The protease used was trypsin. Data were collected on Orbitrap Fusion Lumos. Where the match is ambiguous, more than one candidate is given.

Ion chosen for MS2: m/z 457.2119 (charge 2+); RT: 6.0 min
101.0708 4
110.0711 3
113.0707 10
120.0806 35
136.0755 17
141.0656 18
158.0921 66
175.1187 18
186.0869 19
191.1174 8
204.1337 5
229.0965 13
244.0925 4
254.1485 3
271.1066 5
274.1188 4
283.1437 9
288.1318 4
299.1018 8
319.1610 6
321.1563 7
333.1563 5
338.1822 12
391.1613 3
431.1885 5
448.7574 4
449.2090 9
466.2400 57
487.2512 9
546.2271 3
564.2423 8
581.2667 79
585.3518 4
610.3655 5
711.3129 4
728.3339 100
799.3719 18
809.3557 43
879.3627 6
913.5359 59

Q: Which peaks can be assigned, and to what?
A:
- y1, 175.1187
- y5, 581.2667
- y6, 728.3339
- y7, 799.3719
- b3, 186.0869
- b4, 333.1563
- y3-H2O, 449.2090
- y5-NH3, 564.2423
- y6-NH3, 711.3129
- a3, 158.0921
- immonium F, 120.0806
- immonium Y, 136.0755

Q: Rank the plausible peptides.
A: GGAFGGYER (0.90); else GGAFGGEYR (0.05)

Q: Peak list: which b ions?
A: b3 and b4.

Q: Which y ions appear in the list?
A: y1, y5, y6 and y7.

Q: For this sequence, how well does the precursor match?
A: The theoretical m/z is 457.2118, which gives an error of +0.3 ppm.